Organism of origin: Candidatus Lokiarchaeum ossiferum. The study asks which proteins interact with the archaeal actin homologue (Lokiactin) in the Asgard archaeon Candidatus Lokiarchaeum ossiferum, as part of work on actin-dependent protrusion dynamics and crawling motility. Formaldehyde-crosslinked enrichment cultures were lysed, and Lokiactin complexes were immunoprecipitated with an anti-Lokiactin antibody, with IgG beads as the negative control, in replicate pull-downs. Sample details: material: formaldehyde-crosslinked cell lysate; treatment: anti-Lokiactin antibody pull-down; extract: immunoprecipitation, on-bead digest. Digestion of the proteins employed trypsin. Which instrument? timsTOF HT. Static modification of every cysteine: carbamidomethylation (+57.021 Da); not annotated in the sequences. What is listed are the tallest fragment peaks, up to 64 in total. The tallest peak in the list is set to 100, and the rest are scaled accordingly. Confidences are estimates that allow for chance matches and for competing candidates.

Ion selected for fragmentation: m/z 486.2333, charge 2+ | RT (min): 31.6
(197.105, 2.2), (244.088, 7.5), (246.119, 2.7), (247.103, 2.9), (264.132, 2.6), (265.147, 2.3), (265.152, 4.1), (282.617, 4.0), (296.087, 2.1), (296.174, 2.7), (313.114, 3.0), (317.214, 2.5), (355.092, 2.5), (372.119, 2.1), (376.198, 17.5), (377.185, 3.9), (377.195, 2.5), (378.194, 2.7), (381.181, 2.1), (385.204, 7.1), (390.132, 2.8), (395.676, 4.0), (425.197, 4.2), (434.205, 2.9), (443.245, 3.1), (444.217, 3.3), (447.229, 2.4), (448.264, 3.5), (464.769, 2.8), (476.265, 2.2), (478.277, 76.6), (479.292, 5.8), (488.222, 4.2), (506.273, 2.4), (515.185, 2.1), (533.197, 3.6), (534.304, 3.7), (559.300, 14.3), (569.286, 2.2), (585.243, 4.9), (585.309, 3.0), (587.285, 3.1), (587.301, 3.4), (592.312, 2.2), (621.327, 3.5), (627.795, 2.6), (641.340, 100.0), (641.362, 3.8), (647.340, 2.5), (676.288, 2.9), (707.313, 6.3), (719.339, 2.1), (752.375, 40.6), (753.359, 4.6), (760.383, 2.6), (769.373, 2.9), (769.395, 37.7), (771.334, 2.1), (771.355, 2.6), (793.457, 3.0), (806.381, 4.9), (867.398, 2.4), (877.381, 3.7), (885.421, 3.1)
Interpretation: SDQYGRVF (99%)
PTMs: none
Theoretical neutral mass: 970.4508 Da
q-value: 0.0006
Organism: Achromobacter lyticus
Precursor neutral mass: 970.452 Da
Order not shown by the fragments: S1-D2, G5-R6
Peak labels: 265.152 y2; 478.277 y4; 641.340 y5; 769.395 y6; 385.204 y6^2; 707.313 b6; 806.381 b7; 752.375 y6-NH3; 867.398 y7-NH3; 434.205 y7-NH3^2; 313.114 b3-H2O; 533.197 b5-H2O; 377.195 internal YGR; 476.265 internal YGRV